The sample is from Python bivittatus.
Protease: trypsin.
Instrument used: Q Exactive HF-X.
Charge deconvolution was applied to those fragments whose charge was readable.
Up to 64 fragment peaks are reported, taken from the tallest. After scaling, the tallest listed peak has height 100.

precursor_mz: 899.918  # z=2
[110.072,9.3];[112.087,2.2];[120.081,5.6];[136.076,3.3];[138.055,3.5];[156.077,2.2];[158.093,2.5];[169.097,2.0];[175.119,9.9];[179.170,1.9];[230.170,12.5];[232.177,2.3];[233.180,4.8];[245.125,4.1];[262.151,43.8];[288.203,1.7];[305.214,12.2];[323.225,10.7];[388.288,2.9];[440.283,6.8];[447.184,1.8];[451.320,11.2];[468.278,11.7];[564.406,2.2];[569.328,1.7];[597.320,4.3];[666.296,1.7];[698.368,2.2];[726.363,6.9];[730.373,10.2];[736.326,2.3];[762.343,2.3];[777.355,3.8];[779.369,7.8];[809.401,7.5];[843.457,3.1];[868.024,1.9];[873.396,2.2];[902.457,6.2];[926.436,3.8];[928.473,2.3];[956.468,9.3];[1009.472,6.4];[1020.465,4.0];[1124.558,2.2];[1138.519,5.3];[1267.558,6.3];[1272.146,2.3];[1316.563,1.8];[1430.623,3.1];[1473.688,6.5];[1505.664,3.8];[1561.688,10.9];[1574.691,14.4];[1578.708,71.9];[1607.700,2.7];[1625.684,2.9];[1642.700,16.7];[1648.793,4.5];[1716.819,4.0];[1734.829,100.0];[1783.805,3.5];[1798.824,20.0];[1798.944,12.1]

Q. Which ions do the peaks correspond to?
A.
imm. R-NH3 112.087
imm. F 120.081
imm. Y 136.076
y1-NH3 158.093
y1 175.119
y2-NH3 245.125
y2 262.151
tag ion 305.214
a1 440.283
y4-NH3 447.184
b1 468.278
a2 569.328
b2 597.320
a3 698.368
b3 726.363
y7-NH3 762.343
y7 779.369
b4-CH4SO 809.401
b4 873.396
y8 926.436
b5-CH4SO 956.468
y9-CH4SO 1009.472
b5 1020.465
b7-CH4SO 1124.558
y10-CH4SO 1138.519
y11-CH4SO 1267.558
b10-CH4SO 1473.688
precursor 1798.824

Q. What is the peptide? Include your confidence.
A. (tmtpro)-YEEM(ox)FPAFSDSR
Match confidence: near certain
Not ruled out: -

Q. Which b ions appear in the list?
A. b1, b2, b3, b4 and b5.